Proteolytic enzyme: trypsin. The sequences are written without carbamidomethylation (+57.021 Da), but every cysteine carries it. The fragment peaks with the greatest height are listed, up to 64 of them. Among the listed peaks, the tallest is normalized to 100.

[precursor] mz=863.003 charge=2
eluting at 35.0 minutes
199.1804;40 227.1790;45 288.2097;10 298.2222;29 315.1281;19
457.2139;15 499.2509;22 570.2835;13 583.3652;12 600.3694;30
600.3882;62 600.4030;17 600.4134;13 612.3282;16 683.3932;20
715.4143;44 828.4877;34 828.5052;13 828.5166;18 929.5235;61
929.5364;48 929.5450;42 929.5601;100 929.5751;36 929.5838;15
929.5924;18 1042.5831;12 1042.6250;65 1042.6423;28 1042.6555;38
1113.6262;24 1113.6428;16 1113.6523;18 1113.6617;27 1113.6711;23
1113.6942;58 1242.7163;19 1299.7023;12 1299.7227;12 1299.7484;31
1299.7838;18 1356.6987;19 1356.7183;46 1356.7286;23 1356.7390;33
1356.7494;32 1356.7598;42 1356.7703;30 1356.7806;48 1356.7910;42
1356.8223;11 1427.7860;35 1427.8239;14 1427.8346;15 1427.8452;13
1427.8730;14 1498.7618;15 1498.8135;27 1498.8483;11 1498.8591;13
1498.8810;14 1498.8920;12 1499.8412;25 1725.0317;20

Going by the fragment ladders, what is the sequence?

The precursor ion at m/z 863.003 carries charge 2+, so its neutral mass is 1723.991 Da.

y ions, from the C-terminus, starting at water plus a proton (19.018):
y 600.3882: +581.3704 = residues not identified by this step
y 715.4143: +115.0261 = D
y 828.4877: +113.0734 = L/I
y 929.5450: +101.0573 = T
y 1042.6250: +113.0800 = L/I
y 1113.6617: +71.0367 = A
y 1242.7163: +129.0546 = E
y 1299.7227: +57.0064 = G
y 1356.7494: +57.0267 = G
y 1427.7860: +71.0366 = A
y 1498.8135: +71.0275 = A
Mass difference, last y ion to MH+: 226.19 = possibly L/I + L/I

Here is the b series, read from the N-terminus and starting from a proton (1.007):
b2 227.1790: +226.1717 = possibly L/I + L/I
b 612.3282: +385.1492 = residues not identified by this step

That gives [226.1717]AAGGEALTLD[581.3704]; these steps do not settle the rest. Any L could be I.

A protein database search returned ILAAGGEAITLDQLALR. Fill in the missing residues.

Gap 226.1717 -> IL (226.168)
Gap 581.3704 -> QLALR (581.365)
Its calculated mass is 1723.983 Da, and the precursor gives 1723.991.

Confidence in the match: confident
Assigned peaks:
ion	m/z
a(2)	199.18
b(2)	227.18
int. AGGE	315.13
y(5)-17	583.37
y(5)	600.39
b(7)	612.33
y(6)	715.41
y(7)	828.49
y(8)	929.55
y(9)	1042.63
y(10)	1113.66
y(11)	1242.72
y(12)	1299.72
y(13)	1356.75
y(14)	1427.79
y(15)	1498.81